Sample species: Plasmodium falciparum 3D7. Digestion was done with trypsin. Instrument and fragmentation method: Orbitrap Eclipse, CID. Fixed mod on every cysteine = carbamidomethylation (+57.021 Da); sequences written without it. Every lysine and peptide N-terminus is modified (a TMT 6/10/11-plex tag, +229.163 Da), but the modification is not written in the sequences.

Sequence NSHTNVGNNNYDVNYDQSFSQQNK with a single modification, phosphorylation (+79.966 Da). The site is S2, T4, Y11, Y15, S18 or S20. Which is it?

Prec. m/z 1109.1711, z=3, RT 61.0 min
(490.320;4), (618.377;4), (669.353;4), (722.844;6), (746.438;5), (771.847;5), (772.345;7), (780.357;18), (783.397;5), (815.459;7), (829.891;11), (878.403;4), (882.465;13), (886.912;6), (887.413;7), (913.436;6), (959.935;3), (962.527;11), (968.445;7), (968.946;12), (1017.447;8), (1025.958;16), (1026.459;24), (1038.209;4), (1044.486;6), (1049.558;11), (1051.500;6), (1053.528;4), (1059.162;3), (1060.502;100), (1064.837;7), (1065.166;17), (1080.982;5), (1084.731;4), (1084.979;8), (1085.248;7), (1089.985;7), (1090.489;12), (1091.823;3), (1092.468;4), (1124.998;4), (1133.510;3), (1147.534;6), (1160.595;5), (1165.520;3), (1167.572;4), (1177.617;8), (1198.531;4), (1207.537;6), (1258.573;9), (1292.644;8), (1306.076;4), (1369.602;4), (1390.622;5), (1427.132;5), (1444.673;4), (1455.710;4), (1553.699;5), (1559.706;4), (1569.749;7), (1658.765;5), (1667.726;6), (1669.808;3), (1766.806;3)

The modified residue is S20: NSHTNVGNNNYDVNYDQSFS[+79.9663]QQNK. A modification at S20 accounts for y5 at 913.436, y6 at 1060.502 and b18^2 at 1133.510, whereas one at S18 does not. With the modification on S20 there is a fit to b16^2 at 1025.958, y6 at 1060.502 and b17^2 at 1089.985; with it on Y15 there is not. With the modification on S20 there is a fit to b12^2 at 780.357, b16^2 at 1025.958 and y6 at 1060.502; with it on Y11 there is not.

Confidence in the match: very high
Ion assignments: 490.320 y2, 618.377 y3, 669.353 b4, 722.844 b11^2, 746.438 y4, 771.847 b12-NH3^2, 772.345 b12-NH3^2 isotope, 780.357 b12^2, 783.397 b5, 815.459 y5-H3PO4, 829.891 b13^2, 878.403 b14-NH3^2, 882.465 b6, 886.912 b14^2, 887.413 b14^2 isotope, 913.436 y5, 959.935 b15-NH3^2, 962.527 y6-H3PO4, 968.445 b15^2, 968.946 b15^2 isotope, 1017.447 b16-NH3^2, 1025.958 b16^2, 1026.459 b16^2 isotope, 1049.558 y7-H3PO4, 1053.528 b8, 1060.502 y6, 1080.982 b17-H2O^2, 1089.985 b17^2, 1090.489 b17^2 isotope, 1124.998 b18-NH3^2, 1133.510 b18^2, 1147.534 y7, 1167.572 b9, 1177.617 y8-H3PO4, 1198.531 b19-NH3^2, 1258.573 y8-NH3, 1292.644 y9-H3PO4, 1369.602 b22-H3PO4^2, 1390.622 y9, 1444.673 b11, 1455.710 y10-H3PO4, 1553.699 y10, 1559.706 b12, 1569.749 y11-H3PO4, 1658.765 b13, 1667.726 y11, 1766.806 y12